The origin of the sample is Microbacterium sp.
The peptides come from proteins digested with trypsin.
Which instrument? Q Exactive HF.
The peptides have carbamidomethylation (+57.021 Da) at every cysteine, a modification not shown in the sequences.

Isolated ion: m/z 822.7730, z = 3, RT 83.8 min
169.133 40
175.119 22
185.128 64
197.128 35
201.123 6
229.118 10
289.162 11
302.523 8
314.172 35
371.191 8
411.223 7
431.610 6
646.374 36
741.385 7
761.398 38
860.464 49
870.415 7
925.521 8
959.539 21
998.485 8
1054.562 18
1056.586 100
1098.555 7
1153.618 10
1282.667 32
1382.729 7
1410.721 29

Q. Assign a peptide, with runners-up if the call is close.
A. IAEVAADRVEVEQPVVDMIINR [near certain]

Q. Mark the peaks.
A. 1056.586 -> y9, 185.128 -> b2, 860.464 -> y7, 169.133 -> internal PV-CO, 761.398 -> y6, 646.374 -> y5, 197.128 -> internal PV, 314.172 -> b3, 1282.667 -> b12, 1410.721 -> b13, 175.119 -> y1, 959.539 -> y8, 1054.562 -> b10, 289.162 -> y2, 1153.618 -> b11, 229.118 -> internal EV, 925.521 -> b9, 371.191 -> internal AEVA, 1382.729 -> a13, 411.223 -> internal PVVD, 201.123 -> internal EV-CO

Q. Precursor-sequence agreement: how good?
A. Against the calculated m/z of 822.7722, the error is +1.0 ppm.